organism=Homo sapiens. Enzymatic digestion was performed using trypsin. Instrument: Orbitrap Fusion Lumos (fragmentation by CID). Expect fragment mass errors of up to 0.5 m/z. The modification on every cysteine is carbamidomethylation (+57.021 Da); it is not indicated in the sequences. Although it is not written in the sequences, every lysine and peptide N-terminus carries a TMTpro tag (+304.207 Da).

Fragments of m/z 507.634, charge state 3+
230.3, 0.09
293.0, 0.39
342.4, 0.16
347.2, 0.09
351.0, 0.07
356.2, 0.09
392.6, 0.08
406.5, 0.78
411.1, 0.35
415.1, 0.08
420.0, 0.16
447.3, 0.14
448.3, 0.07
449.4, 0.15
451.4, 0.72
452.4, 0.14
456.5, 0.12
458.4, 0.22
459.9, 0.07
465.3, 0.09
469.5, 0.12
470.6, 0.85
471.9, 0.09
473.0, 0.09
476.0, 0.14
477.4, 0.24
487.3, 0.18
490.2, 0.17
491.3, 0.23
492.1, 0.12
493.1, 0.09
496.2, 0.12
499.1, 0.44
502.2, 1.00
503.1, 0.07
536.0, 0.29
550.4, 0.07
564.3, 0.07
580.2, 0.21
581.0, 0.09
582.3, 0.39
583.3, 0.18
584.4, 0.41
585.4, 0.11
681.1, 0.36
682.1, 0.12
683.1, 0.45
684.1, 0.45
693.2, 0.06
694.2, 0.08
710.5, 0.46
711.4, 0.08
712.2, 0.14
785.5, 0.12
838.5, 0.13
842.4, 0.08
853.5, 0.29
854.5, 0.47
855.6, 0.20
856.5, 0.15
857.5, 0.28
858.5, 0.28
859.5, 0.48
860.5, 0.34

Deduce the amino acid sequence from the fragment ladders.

Precursor (3+) at m/z 507.634: neutral mass 1519.880 Da.

Start at 19.018 (water plus a proton) and follow the y series from the C-terminus:
y1 451.4: +432.4 = K(+304.21)
y2 582.3: +130.9 = M
y3 710.5: +128.2 = Q
y4 838.5: +128.0 = Q
Last y ion to MH+: 682.4 = an unread stretch

From the N-terminus, the b series, with one proton (1.007) as its origin:
b2 447.3: +446.3 = tentatively A + A, after taking off the terminal +304.21
b3 584.4: +137.1 = H

Joining the ladders at b 584.4 and y 838.5: 99.0 = V

Reading, N- to C-terminus: <446.3>HVQQMK (unresolved stretches are given as masses).

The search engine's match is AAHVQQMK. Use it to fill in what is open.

446.3 Da is (+304.21)-AA, whose residues add up to 446.281.
The whole peptide comes to 1519.879 Da, against 1519.880 measured.

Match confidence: 99%
Matched peaks: 470.6 is b6++; 406.5 is b5++; 451.4 is y1; 710.5 is y3; 584.4 is b3; 582.3 is y2; 293.0 is b3++; 536.0 is b7++; 583.3 is y2 13C; 342.4 is b4++; 420.0 is y4++; 452.4 is y1 13C; 447.3 is b2; 838.5 is y4; 469.5 is y5++; 585.4 is b3 13C; 711.4 is y3 13C